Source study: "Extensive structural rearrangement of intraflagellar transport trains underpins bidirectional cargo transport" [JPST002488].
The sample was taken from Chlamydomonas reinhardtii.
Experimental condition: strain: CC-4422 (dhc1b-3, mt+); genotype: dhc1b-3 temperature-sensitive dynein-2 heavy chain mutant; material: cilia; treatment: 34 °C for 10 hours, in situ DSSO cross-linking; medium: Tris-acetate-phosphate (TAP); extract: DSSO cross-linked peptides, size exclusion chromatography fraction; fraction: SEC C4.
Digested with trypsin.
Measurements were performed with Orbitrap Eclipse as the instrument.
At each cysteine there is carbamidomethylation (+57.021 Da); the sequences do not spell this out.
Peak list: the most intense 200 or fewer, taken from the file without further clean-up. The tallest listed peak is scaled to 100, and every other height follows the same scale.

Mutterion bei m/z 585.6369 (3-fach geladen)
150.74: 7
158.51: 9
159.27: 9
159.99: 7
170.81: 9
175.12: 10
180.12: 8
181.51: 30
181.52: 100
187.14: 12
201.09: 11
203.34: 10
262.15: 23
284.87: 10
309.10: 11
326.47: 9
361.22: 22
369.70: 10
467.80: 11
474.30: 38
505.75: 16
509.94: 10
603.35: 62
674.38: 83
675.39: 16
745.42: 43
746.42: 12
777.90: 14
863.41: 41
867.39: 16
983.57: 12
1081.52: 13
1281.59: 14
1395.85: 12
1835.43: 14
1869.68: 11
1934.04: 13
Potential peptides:
  TLKEFEDFAAELVSR, probability 0.99
Molecular formula: C79H123N19O26
Error: +0.1 ppm
Matched intensity: 55%
Protein's organism: Chlamydomonas reinhardtii
Peak labels: {"175.12": "y1", "187.14": "a2", "201.09": "int AE", "262.15": "y2", "361.22": "y3", "474.30": "y4", "505.75": "b8 2+", "603.35": "y5", "674.38": "y6", "675.39": "y6 iso1", "745.42": "y7", "746.42": "y7 iso1", "863.41": "b7", "1081.52": "b9", "1281.59": "b11"}